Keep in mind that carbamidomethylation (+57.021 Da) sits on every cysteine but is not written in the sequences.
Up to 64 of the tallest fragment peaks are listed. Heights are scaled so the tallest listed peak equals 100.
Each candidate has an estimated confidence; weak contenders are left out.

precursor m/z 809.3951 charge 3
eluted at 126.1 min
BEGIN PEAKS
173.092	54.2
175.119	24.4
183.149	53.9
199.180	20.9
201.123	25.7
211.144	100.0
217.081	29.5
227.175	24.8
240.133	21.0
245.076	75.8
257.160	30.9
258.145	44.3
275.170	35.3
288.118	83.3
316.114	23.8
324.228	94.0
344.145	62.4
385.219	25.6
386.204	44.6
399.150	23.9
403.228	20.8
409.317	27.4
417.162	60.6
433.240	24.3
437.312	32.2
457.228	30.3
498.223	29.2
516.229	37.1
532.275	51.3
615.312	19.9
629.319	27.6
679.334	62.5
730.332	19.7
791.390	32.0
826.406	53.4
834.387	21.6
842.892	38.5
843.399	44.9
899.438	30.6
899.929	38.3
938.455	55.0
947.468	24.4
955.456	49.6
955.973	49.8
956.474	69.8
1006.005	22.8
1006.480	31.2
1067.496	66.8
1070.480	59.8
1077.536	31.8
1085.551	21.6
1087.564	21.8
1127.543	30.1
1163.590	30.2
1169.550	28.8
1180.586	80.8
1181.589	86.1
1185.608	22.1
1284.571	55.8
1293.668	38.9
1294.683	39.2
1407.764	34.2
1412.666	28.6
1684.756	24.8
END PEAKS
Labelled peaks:
- 275.170: y2 +QK
- 403.228: y3 +Q
- 532.275: y4 +E
- 679.334: y5 +F
- 826.406: y6 +F
- 955.456: y7 +E
- 1070.480: y8 +D
- 1169.550: y9 +V
- 1284.571: y10 +D
- 1412.666: y11 +K
- 1684.756: y14 +SGQ
- 842.892: y14^2+
- 899.438: y15^2+ +L
- 955.973: y16^2+ +L
- 1127.543: y19^2+ +DEV
- 173.092: b2 +TA
- 288.118: b3 +D
- 417.162: b4 +E
- 516.229: b5 +V
- 629.319: b6 +L
- 257.160: y2-H2O
- 258.145: y2-NH3
- 385.219: y3-H2O
- 386.204: y3-NH3
- 834.387: y14-NH3^2+
- 947.468: y16-NH3^2+
- 399.150: b4-H2O
- 498.223: b5-H2O
- 1067.496: b19-H2O^2+
- 199.180: int(LL-CO)
- 201.123: int(LS)
- 217.081: int(DE-CO)
- 227.175: int(LL)
- 245.076: int(DE)
- 316.114: int(ADE)
- 344.145: int(DEV)
- 457.228: int(DEVL)
- 843.399: y14^2+ iso1
- 956.474: y16^2+ iso1
Best hit: TADEVLLSGQKDVDEFFEQQK (99%)
Calculated mass: 2425.1649 Da
Matched intensity: 61%
Source protein: SNX5_6_32 (MEDL_42952, A0A8S3TJB8)
Location: 462-482
Organism: Mytilus edulis
Measured neutral mass: 2425.163 Da
Order not shown by the fragments: T1-A2, S8-Q10, Q20-K21
Likely co-fragmented peptide: LPLIIEFTQESAQK, charge 2, m/z 808.95; its peaks: b2 211.144, b3 324.228, y4 433.240, b4 437.312, y7 791.390, y8 938.455, y10 1180.586, y11 1293.668

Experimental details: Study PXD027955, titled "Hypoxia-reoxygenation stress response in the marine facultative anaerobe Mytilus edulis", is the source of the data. The sample comes from Mytilus edulis. Sample details: material: digestive gland mitochondria; extract: phosphoprotein enrichment; treatment: hypoxia-reoxygenation (10 min anoxia, 15 min reoxygenation). Enzymatic digestion was performed using trypsin. The instrument used was Q Exactive.